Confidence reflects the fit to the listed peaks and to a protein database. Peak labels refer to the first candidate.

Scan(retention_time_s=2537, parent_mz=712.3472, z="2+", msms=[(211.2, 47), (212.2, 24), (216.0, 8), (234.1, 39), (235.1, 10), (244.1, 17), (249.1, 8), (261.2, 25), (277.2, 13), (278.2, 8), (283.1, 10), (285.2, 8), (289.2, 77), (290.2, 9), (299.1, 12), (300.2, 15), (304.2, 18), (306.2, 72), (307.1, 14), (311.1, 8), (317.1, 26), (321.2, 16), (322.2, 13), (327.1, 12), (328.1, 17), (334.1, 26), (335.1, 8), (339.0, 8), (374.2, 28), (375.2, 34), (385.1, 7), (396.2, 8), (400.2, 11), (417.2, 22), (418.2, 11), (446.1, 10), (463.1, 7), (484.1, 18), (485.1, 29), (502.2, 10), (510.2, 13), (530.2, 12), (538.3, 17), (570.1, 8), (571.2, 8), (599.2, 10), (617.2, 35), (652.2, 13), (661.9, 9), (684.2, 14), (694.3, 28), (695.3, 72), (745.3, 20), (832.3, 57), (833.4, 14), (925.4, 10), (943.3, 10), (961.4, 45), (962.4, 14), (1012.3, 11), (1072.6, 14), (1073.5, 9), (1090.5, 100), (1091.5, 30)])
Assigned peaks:
304.2	y2
417.2	y3
530.2	y4
617.2	y5
745.3	y6
832.3	y7
961.4	y8
1090.5	y9
334.1	b2
463.1	b3
400.2	y3-NH3
306.2	a2
833.4	y7 M+1
962.4	y8 M+1
1091.5	y9 M+1
Best hit: WFEESQSILER
Probability correct: 99%
Formula: C64H94N16O21 | Calculated mass: 1422.6779 Da | Precursor mass error: +1.3 ppm | Intensity explained: 36% | Bonds covered: 8 of 10 | Species: Bacillus subtilis | Observed mass: 1422.680 Da | Order taken from the database: W1-F2, E10-R11

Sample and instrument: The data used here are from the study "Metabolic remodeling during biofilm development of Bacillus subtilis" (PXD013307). The sample derives from Bacillus subtilis subsp. subtilis NCIB 3610 = ATCC 6051 = DSM 10. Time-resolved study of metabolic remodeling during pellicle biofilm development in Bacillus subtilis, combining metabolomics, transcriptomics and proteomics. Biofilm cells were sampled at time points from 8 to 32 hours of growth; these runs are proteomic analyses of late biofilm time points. Conditions of this sample: strain: NCIB 3610; material: pellicle biofilm cells; time: 32 h. Protein digestion was performed with trypsin. Fragmentation mode: HCD. The fragment scans are low resolution (about ±0.5 m/z).